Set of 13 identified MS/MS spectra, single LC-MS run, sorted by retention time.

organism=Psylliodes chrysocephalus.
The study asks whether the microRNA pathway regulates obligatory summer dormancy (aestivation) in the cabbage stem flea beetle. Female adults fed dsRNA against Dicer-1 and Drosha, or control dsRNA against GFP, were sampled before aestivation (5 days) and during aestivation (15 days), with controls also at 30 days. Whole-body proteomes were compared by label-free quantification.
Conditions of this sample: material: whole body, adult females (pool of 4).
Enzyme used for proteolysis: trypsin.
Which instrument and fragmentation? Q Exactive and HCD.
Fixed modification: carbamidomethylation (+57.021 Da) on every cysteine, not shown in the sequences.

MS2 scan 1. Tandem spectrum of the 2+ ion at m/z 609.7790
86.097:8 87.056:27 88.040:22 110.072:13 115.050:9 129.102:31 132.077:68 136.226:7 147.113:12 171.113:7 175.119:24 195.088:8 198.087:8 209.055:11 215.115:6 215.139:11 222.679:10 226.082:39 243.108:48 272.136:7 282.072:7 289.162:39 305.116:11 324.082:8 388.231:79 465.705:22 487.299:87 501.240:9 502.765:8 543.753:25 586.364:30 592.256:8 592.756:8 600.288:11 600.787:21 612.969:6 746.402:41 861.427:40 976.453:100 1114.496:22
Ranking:
#1 NQDDCVVVNR (confidence 0.99)
Molecular formula: C47H79N17O19S
Residues whose order the peaks leave open: N1-Q2
What each peak is:
86.097 8 none
87.056 27 a1
88.040 22 imm D
110.072 13 none
115.050 9 none
129.102 31 none
132.077 68 none
136.226 7 none
147.113 12 none
171.113 7 none
175.119 24 y1
195.088 8 none
198.087 8 none
209.055 11 none
215.115 6 a2
215.139 11 none
222.679 10 none
226.082 39 b2-NH3
243.108 48 b2
272.136 7 y2-NH3
282.072 7 none
289.162 39 y2
305.116 11 none
324.082 8 none
388.231 79 y3
465.705 22 none
487.299 87 y4
501.240 9 none
502.765 8 none
543.753 25 y9-H2O^2
586.364 30 y5
592.256 8 none
592.756 8 none
600.288 11 none
600.787 21 none
612.969 6 none
746.402 41 y6
861.427 40 y7
976.453 100 y8
1114.496 22 none

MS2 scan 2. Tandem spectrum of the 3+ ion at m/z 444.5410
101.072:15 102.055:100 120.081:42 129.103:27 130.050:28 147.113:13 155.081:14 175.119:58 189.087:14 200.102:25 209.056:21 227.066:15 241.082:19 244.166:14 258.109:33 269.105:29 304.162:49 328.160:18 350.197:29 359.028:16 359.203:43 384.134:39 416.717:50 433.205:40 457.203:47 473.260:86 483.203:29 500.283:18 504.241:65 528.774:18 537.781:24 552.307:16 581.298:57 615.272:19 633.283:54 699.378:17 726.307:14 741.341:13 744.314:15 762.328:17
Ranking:
#1 AQQELEEAEER (confidence 0.99)
Molecular formula: C53H86N16O24
Residues whose order the peaks leave open: A1-Q2
What each peak is:
101.072 15 imm Q
102.055 100 imm E
120.081 42 none
129.103 27 none
130.050 28 none
147.113 13 none
155.081 14 none
175.119 58 y1
189.087 14 none
200.102 25 b2
209.056 21 none
227.066 15 none
241.082 19 none
244.166 14 none
258.109 33 none
269.105 29 none
304.162 49 y2
328.160 18 b3
350.197 29 none
359.028 16 none
359.203 43 none
384.134 39 none
416.717 50 none
433.205 40 y3
457.203 47 b4
473.260 86 none
483.203 29 none
500.283 18 none
504.241 65 y4
528.774 18 none
537.781 24 none
552.307 16 none
581.298 57 none
615.272 19 y5-H2O
633.283 54 y5
699.378 17 none
726.307 14 none
741.341 13 none
744.314 15 y6-H2O
762.328 17 y6

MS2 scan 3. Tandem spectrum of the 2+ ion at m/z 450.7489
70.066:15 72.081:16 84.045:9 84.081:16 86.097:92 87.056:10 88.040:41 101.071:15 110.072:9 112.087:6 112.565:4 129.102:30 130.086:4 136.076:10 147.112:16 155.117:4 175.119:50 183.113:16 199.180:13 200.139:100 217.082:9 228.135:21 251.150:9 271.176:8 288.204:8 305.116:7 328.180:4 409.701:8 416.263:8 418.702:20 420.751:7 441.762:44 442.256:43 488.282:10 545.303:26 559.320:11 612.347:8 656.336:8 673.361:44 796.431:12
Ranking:
#1 NLQEQIR (confidence 0.98)
Molecular formula: C37H65N13O13
Residues whose order the peaks leave open: N1-L2
What each peak is:
70.066 15 none
72.081 16 none
84.045 9 imm E-H2O
84.081 16 none
86.097 92 imm L/I
87.056 10 a1
88.040 41 none
101.071 15 imm Q
110.072 9 none
112.087 6 imm R-NH3
112.565 4 none
129.102 30 none
130.086 4 none
136.076 10 none
147.112 16 none
155.117 4 none
175.119 50 y1
183.113 16 none
199.180 13 none
200.139 100 a2
217.082 9 none
228.135 21 b2
251.150 9 none
271.176 8 y2-NH3
288.204 8 y2
305.116 7 none
328.180 4 y5-H2O^2
409.701 8 none
416.263 8 y3
418.702 20 none
420.751 7 none
441.762 44 none
442.256 43 none
488.282 10 none
545.303 26 y4
559.320 11 none
612.347 8 none
656.336 8 y5-NH3
673.361 44 y5
796.431 12 none

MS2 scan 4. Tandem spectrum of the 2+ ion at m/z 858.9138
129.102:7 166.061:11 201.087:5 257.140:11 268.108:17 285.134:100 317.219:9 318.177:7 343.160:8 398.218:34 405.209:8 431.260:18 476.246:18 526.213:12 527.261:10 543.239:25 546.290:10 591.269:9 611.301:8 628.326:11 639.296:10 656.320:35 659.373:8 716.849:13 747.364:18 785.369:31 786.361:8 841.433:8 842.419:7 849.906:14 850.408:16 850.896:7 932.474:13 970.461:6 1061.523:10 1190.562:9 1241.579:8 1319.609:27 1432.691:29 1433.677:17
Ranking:
#1 FHIEEEGKGVDASGNK (confidence 0.99)
Molecular formula: C73H113N21O27
Residues whose order the peaks leave open: F1-H2, G7-K8, G9-V10, G14-K16
What each peak is:
129.102 7 y1-H2O
166.061 11 none
201.087 5 none
257.140 11 a2
268.108 17 none
285.134 100 b2
317.219 9 none
318.177 7 y3
343.160 8 int. GVDA
398.218 34 b3
405.209 8 y4
431.260 18 none
476.246 18 y5
526.213 12 none
527.261 10 b4
543.239 25 none
546.290 10 none
591.269 9 y6
611.301 8 none
628.326 11 none
639.296 10 none
656.320 35 none
659.373 8 none
716.849 13 y14^2
747.364 18 y8
785.369 31 none
786.361 8 none
841.433 8 none
842.419 7 none
849.906 14 precursor-H2O^2
850.408 16 precursor-H2O^2 iso1
850.896 7 none
932.474 13 y10
970.461 6 b8
1061.523 10 y11
1190.562 9 y12
1241.579 8 b11
1319.609 27 y13
1432.691 29 y14
1433.677 17 none

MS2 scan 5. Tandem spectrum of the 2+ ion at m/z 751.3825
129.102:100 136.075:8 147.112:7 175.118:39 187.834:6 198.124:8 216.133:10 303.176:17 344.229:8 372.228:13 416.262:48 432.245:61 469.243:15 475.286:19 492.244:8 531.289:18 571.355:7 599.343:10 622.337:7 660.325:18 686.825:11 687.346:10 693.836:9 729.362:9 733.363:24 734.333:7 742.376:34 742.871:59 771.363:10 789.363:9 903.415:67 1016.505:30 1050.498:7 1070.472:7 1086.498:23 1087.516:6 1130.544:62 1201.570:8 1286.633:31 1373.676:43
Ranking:
#1 KSGVNINEEDIQR (confidence 0.99)
Molecular formula: C61H104N20O24
Residues whose order the peaks leave open: G3-V4
What each peak is:
129.102 100 none
136.075 8 none
147.112 7 none
175.118 39 y1
187.834 6 none
198.124 8 b2-H2O
216.133 10 b2
303.176 17 y2
344.229 8 a4
372.228 13 b4
416.262 48 y3
432.245 61 none
469.243 15 b5-NH3
475.286 19 none
492.244 8 none
531.289 18 y4
571.355 7 a6
599.343 10 b6
622.337 7 none
660.325 18 y5
686.825 11 none
687.346 10 y12^2
693.836 9 none
729.362 9 none
733.363 24 none
734.333 7 none
742.376 34 precursor-H2O^2
742.871 59 precursor-NH3^2
771.363 10 y6-H2O
789.363 9 y6
903.415 67 y7
1016.505 30 y8
1050.498 7 none
1070.472 7 none
1086.498 23 b10
1087.516 6 none
1130.544 62 y9
1201.570 8 none
1286.633 31 y11
1373.676 43 y12

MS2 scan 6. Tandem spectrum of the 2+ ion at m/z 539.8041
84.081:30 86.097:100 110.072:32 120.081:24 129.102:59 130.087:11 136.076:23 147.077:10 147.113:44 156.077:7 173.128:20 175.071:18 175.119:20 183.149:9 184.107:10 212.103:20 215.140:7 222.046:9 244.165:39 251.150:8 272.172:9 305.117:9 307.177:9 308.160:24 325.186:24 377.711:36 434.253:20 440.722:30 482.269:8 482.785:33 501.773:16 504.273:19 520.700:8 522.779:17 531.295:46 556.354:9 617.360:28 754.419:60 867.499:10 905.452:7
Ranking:
#1 NPIHLNVGSK (confidence 0.99)
Molecular formula: C47H79N15O14
Residues whose order the peaks leave open: N6-S9
What each peak is:
84.081 30 imm K-NH3
86.097 100 imm L/I
110.072 32 imm H
120.081 24 none
129.102 59 y1-H2O
130.087 11 y1-NH3
136.076 23 none
147.077 10 none
147.113 44 y1
156.077 7 none
173.128 20 none
175.071 18 none
175.119 20 none
183.149 9 none
184.107 10 a2
212.103 20 b2
215.140 7 none
222.046 9 none
244.165 39 none
251.150 8 int. IH
272.172 9 none
305.117 9 none
307.177 9 b3-H2O
308.160 24 b3-NH3
325.186 24 b3
377.711 36 y7^2
434.253 20 y8^2
440.722 30 none
482.269 8 none
482.785 33 y9^2
501.773 16 none
504.273 19 y5
520.700 8 none
522.779 17 none
531.295 46 precursor-NH3^2
556.354 9 none
617.360 28 y6
754.419 60 y7
867.499 10 y8
905.452 7 none

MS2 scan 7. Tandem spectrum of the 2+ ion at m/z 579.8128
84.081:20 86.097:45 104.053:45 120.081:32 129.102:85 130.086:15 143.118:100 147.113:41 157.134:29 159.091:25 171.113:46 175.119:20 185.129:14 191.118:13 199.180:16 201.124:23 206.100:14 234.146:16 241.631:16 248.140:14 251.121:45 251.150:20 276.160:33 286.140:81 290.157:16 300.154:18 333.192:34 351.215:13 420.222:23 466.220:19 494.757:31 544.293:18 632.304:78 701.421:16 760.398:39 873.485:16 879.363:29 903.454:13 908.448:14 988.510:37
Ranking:
#1 AVDIKPDWSK (confidence 0.99)
Molecular formula: C53H83N13O16
Residues whose order the peaks leave open: P6-D7
What each peak is:
84.081 20 imm K-NH3
86.097 45 imm L/I
104.053 45 none
120.081 32 none
129.102 85 y1-H2O
130.086 15 y1-NH3
143.118 100 a2
147.113 41 y1
157.134 29 none
159.091 25 imm W
171.113 46 b2
175.119 20 none
185.129 14 none
191.118 13 none
199.180 16 none
201.124 23 none
206.100 14 none
234.146 16 y2
241.631 16 none
248.140 14 none
251.121 45 none
251.150 20 none
276.160 33 none
286.140 81 b3
290.157 16 none
300.154 18 none
333.192 34 none
351.215 13 none
420.222 23 y3
466.220 19 none
494.757 31 y8^2
544.293 18 y9^2
632.304 78 y5
701.421 16 none
760.398 39 y6
873.485 16 y7
879.363 29 none
903.454 13 none
908.448 14 b8-NH3
988.510 37 y8

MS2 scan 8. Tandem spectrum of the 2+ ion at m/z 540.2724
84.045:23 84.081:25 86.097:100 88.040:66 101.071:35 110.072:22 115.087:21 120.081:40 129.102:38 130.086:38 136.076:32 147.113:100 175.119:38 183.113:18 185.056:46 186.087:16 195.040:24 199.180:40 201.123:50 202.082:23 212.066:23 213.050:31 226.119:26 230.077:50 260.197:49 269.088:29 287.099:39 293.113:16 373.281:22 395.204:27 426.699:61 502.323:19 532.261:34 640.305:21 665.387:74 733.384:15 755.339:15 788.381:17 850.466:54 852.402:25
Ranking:
#1 DNGQYEIIK (confidence 0.99)
Molecular formula: C47H74N12O17
Residues whose order the peaks leave open: D1-N2
What each peak is:
84.045 23 imm E-H2O
84.081 25 imm K-NH3
86.097 100 imm L/I
88.040 66 a1
101.071 35 imm Q
110.072 22 none
115.087 21 none
120.081 40 none
129.102 38 y1-H2O
130.086 38 y1-NH3
136.076 32 imm Y
147.113 100 y1
175.119 38 none
183.113 18 none
185.056 46 none
186.087 16 int. GQ
195.040 24 none
199.180 40 none
201.123 50 none
202.082 23 a2
212.066 23 b2-H2O
213.050 31 b2-NH3
226.119 26 none
230.077 50 b2
260.197 49 y2
269.088 29 b3-H2O
287.099 39 b3
293.113 16 int. YE
373.281 22 y3
395.204 27 none
426.699 61 none
502.323 19 y4
532.261 34 none
640.305 21 none
665.387 74 y5
733.384 15 none
755.339 15 none
788.381 17 none
850.466 54 y7
852.402 25 none

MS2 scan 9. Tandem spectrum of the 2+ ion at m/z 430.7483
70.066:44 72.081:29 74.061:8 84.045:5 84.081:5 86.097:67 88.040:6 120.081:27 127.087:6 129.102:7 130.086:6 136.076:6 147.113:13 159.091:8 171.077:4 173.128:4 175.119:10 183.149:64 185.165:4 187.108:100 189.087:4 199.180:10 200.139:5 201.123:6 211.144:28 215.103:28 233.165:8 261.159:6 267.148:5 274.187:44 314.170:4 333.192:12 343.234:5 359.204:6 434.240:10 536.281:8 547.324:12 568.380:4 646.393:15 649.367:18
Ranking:
#1 DVVLTWK (confidence 0.99)
Molecular formula: C41H65N9O11
Residues whose order the peaks leave open: D1-V2
What each peak is:
70.066 44 none
72.081 29 imm V
74.061 8 imm T
84.045 5 none
84.081 5 imm K-NH3
86.097 67 imm L/I
88.040 6 a1
120.081 27 none
127.087 6 none
129.102 7 y1-H2O
130.086 6 y1-NH3
136.076 6 none
147.113 13 y1
159.091 8 imm W
171.077 4 none
173.128 4 none
175.119 10 none
183.149 64 none
185.165 4 none
187.108 100 a2
189.087 4 none
199.180 10 none
200.139 5 none
201.123 6 none
211.144 28 none
215.103 28 b2
233.165 8 none
261.159 6 none
267.148 5 none
274.187 44 none
314.170 4 b3
333.192 12 y2
343.234 5 none
359.204 6 none
434.240 10 y3
536.281 8 none
547.324 12 y4
568.380 4 none
646.393 15 y5
649.367 18 none

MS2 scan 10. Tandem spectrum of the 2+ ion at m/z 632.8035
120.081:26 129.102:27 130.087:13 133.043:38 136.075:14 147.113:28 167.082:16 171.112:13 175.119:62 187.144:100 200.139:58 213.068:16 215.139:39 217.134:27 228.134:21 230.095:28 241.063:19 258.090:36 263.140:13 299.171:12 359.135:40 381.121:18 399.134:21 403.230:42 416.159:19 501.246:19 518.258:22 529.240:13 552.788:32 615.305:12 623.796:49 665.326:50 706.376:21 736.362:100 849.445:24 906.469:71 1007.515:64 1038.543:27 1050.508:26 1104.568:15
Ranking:
#1 CPTGLAFDLDR (confidence 0.99)
Molecular formula: C54H85N15O18S
Residues whose order the peaks leave open: L9-D10
What each peak is:
120.081 26 imm F
129.102 27 none
130.087 13 none
133.043 38 a1
136.075 14 none
147.113 28 none
167.082 16 none
171.112 13 int. GL
175.119 62 y1
187.144 100 none
200.139 58 none
213.068 16 none
215.139 39 none
217.134 27 none
228.134 21 none
230.095 28 a2
241.063 19 none
258.090 36 b2
263.140 13 none
299.171 12 none
359.135 40 b3
381.121 18 none
399.134 21 none
403.230 42 y3
416.159 19 b4
501.246 19 a5
518.258 22 y4
529.240 13 b5
552.788 32 y10^2
615.305 12 none
623.796 49 precursor-H2O^2
665.326 50 y5
706.376 21 none
736.362 100 y6
849.445 24 y7
906.469 71 y8
1007.515 64 y9
1038.543 27 none
1050.508 26 none
1104.568 15 y10

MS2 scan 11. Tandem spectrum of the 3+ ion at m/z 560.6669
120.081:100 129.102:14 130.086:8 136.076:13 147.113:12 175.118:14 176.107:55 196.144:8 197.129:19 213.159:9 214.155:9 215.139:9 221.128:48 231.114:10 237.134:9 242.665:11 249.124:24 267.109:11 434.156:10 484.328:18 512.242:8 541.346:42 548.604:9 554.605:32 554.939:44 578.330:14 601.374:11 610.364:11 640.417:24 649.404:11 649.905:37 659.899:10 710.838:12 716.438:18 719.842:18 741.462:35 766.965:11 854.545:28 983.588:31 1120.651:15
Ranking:
#1 FTIVVHEITVGPIVR (confidence 0.99)
Molecular formula: C79H130N20O20
Residues whose order the peaks leave open: P12-V14
What each peak is:
120.081 100 imm F
129.102 14 none
130.086 8 none
136.076 13 none
147.113 12 none
175.118 14 y1
176.107 55 none
196.144 8 none
197.129 19 int. TI-H2O
213.159 9 int. IV
214.155 9 none
215.139 9 int. TI
221.128 48 a2
231.114 10 b2-H2O
237.134 9 int. VH
242.665 11 y4^2
249.124 24 b2
267.109 11 int. HE
434.156 10 none
484.328 18 y4
512.242 8 none
541.346 42 y5
548.604 9 none
554.605 32 none
554.939 44 none
578.330 14 none
601.374 11 none
610.364 11 y11^2
640.417 24 y6
649.404 11 none
649.905 37 none
659.899 10 y12^2
710.838 12 none
716.438 18 y13^2
719.842 18 none
741.462 35 y7
766.965 11 y14^2
854.545 28 y8
983.588 31 y9
1120.651 15 y10

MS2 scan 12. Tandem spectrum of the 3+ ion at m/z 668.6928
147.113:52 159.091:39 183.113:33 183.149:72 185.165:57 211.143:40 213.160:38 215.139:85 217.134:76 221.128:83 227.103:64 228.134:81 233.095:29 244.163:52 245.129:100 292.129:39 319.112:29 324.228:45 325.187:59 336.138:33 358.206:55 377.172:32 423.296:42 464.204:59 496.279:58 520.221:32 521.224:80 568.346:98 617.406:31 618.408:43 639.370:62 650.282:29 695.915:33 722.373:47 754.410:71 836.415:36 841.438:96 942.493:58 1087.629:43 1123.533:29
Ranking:
#1 LNPEPIGLDLTSGEPINPK (confidence 0.99)
Molecular formula: C89H146N22O30
Residues whose order the peaks leave open: L1-N2, E4-L10, G13-E14, P15-I16
What each peak is:
147.113 52 y1
159.091 39 none
183.113 33 none
183.149 72 none
185.165 57 none
211.143 40 none
213.160 38 none
215.139 85 none
217.134 76 none
221.128 83 none
227.103 64 none
228.134 81 b2
233.095 29 none
244.163 52 y2
245.129 100 none
292.129 39 none
319.112 29 none
324.228 45 none
325.187 59 b3
336.138 33 none
358.206 55 y3
377.172 32 none
423.296 42 none
464.204 59 none
496.279 58 int. PIGLD
520.221 32 none
521.224 80 none
568.346 98 y5
617.406 31 none
618.408 43 none
639.370 62 none
650.282 29 none
695.915 33 none
722.373 47 none
754.410 71 y7
836.415 36 none
841.438 96 y8
942.493 58 y9
1087.629 43 none
1123.533 29 none

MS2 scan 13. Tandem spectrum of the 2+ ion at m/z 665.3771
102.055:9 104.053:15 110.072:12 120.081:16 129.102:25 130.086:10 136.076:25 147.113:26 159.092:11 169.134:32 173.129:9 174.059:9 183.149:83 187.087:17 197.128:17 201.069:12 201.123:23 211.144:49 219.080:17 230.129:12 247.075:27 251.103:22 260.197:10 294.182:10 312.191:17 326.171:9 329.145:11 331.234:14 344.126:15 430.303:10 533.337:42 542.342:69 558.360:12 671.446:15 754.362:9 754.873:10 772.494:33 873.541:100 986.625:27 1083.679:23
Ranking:
#1 MDPLTTLQVAIK (confidence 0.99)
Molecular formula: C59H104N14O18S
Residues whose order the peaks leave open: M1-D2
What each peak is:
102.055 9 none
104.053 15 imm M
110.072 12 none
120.081 16 none
129.102 25 y1-H2O
130.086 10 y1-NH3
136.076 25 none
147.113 26 y1
159.092 11 none
169.134 32 none
173.129 9 none
174.059 9 none
183.149 83 int. PL-CO
187.087 17 none
197.128 17 none
201.069 12 none
201.123 23 none
211.144 49 int. PL
219.080 17 a2
230.129 12 none
247.075 27 b2
251.103 22 none
260.197 10 y2
294.182 10 int. PLT-H2O
312.191 17 int. PLT
326.171 9 int. DPL
329.145 11 none
331.234 14 y3
344.126 15 b3
430.303 10 y4
533.337 42 y10-H2O^2
542.342 69 y10^2
558.360 12 y5
671.446 15 y6
754.362 9 none
754.873 10 none
772.494 33 y7
873.541 100 y8
986.625 27 y9
1083.679 23 y10